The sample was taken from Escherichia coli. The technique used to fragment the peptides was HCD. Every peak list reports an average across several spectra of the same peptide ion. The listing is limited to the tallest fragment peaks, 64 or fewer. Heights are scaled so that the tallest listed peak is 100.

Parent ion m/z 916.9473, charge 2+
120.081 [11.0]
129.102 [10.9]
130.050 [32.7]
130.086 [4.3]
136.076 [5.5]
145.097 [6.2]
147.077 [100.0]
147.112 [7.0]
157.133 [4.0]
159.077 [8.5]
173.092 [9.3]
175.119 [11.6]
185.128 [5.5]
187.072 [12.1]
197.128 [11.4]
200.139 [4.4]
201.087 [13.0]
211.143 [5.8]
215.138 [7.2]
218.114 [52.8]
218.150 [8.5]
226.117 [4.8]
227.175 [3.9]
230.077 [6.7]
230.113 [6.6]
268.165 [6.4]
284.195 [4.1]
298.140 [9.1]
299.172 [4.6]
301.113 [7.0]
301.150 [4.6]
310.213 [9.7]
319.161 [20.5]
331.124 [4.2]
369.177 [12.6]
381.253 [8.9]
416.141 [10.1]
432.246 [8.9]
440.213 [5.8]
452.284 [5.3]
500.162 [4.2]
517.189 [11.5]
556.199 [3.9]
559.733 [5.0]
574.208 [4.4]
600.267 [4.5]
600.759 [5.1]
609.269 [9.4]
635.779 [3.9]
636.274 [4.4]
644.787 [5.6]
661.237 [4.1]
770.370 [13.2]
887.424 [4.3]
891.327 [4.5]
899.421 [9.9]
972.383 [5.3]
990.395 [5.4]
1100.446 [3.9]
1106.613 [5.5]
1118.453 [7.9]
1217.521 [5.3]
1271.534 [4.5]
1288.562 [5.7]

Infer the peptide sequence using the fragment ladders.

With a charge of 2+, the precursor at m/z 916.9473 amounts to 1831.880 Da as a neutral molecule.

Beginning at water plus a proton (19.018), read the y ions from the C-terminus:
y1 147.077: +128.059 = Q
y2 218.114: +71.037 = A
y3 319.161: +101.047 = T
y4 432.246: +113.085 = L/I
Gap from the last y ion to MH+: 1400.64 = an unread stretch

b fragments, read from the N-terminus, starting with one proton (1.007):
b? 187.072: +186.065 = a gap, perhaps W, or A + D, or E + G
b? 301.113: +114.041 = N
b? 416.141: +115.028 = D
b? 517.189: +101.048 = T
b? 574.208: +57.019 = G
b? 661.237: +87.029 = S
b? 891.327: +230.090 = a gap, perhaps E + T, or M + V
b? 990.395: +99.068 = V
b? 1118.453: +128.058 = Q
b? 1217.521: +99.068 = V
b? 1288.562: +71.041 = A

Given the precursor mass, the b ion at 1288.562 and the y ion at 432.246 break bonds that are 113.09 apart: L/I

So far the sequence reads (186.065 Da)NDTGS(230.090 Da)VQVALLTAQ, with masses in place of the unread parts. Each L may be isoleucine.

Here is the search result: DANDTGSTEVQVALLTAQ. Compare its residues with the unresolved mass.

- DA: calculated 186.064, observed 186.065
- TE: calculated 230.090, observed 230.090
Whole peptide: calculated 1831.880 Da, measured 1831.880.

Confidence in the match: 99%
Fragment matches: y1 at 147.077, y2 at 218.114, y3 at 319.161, y4 at 432.246, b2 at 187.072, b3 at 301.113, b4 at 416.141, b5 at 517.189, b6 at 574.208, b7 at 661.237, b9 at 891.327, b10 at 990.395, b11 at 1118.453, b12 at 1217.521, b13 at 1288.562, y1-NH3 at 130.050, y2-NH3 at 201.087, y3-H2O at 301.150, b5-NH3 at 500.162, b6-H2O at 556.199, b10-H2O at 972.383, b11-H2O at 1100.446, b13-NH3 at 1271.534, a2 at 159.077, TA-CO internal at 145.097, AL-CO internal at 157.133, TA internal at 173.092, AL internal at 185.128, LT-H2O internal at 197.128, LT internal at 215.138, LL internal at 227.175, ND internal at 230.077, VAL internal at 284.195, QVA internal at 299.172, NDT internal at 331.124